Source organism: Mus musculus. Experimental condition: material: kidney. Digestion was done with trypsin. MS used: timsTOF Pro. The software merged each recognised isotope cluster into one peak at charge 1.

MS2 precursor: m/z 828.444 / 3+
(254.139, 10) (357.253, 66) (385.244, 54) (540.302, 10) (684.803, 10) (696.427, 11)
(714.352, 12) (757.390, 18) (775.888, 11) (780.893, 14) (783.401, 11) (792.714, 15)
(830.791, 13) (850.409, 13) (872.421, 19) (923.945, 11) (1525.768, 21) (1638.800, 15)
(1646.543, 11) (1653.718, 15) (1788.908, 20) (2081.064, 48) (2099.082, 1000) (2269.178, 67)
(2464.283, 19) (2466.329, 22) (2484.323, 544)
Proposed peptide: not identified
Measured neutral mass: 2482.310 Da